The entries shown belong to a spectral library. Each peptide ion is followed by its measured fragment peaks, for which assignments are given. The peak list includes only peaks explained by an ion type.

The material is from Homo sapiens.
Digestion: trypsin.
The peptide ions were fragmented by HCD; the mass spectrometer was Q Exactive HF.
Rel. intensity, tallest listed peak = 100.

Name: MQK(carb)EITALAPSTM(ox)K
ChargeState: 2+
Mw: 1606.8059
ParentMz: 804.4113
ions:
  129.102: 16  # y1-H2O
  260.106: 39  # b2
  431.207: 28  # b3
  515.283: 48  # y5-CH4SO
  579.281: 100  # y5
  586.319: 22  # y6-CH4SO
  650.318: 47  # y6
  763.403: 26  # y7
  770.443: 17  # y8-CH4SO
  834.438: 26  # y8
  871.488: 36  # y9-CH4SO
  935.487: 52  # y9
  984.572: 19  # y10-CH4SO
  1048.571: 27  # y10
  1113.616: 22  # y11-CH4SO
  1177.616: 24  # y11
Est. probability: 90%